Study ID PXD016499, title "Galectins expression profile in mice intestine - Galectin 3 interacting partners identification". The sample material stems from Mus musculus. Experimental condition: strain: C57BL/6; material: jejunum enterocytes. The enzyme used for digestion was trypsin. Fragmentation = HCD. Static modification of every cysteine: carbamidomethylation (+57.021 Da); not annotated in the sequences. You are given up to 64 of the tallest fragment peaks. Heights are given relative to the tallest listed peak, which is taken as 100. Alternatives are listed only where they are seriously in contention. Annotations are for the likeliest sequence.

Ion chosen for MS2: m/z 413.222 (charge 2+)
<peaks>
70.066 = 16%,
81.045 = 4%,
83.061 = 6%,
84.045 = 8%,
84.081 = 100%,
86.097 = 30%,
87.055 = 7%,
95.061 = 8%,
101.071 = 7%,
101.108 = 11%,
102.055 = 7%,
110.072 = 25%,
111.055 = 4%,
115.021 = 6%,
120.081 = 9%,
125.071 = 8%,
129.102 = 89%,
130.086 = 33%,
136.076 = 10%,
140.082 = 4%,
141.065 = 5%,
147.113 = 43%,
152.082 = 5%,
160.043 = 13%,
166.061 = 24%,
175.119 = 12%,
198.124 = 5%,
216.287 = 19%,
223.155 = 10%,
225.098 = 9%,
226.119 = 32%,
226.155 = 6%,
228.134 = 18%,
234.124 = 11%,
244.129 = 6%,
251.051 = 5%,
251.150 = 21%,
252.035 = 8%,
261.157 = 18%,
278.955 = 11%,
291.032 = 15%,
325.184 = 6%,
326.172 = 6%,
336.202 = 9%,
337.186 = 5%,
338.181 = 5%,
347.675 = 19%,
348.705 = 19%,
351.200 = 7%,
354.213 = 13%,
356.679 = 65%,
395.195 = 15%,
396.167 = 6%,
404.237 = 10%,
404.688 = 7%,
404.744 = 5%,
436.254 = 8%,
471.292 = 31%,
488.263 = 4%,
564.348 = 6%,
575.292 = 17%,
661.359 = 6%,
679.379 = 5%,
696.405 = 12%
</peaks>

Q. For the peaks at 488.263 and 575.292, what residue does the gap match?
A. The difference is 87.029, which corresponds to serine (S), residue mass 87.032.

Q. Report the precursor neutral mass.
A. Mass (neutral) 824.429 Da, computed as (m/z − 1.00728) × 2.

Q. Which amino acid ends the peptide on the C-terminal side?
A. K, lysine.

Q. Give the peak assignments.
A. 84.08 Imm-K-17, 86.10 Imm-L/I, 101.11 Imm-K, 110.07 Imm-H, 120.08 Imm-F, 129.10 y1-18, 130.09 y1-17, 147.11 y1, 223.16 a2, 251.15 b2, 338.18 b3, 347.68 y6-18(2+), 351.20 y3, 356.68 y6(2+), 488.26 y4, 575.29 y5

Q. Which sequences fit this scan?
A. {"IHSHGFK": "99%"}

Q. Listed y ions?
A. y1, y3, y4, y5 and y6.

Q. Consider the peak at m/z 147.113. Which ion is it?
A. Ion: y1. m/z: 147.113. Corresponds to the last residue (K), charge 1+.

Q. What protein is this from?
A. Fibronectin type-III domain-containing protein 3A (Fndc3a, Q8BX90), residues 576 to 582.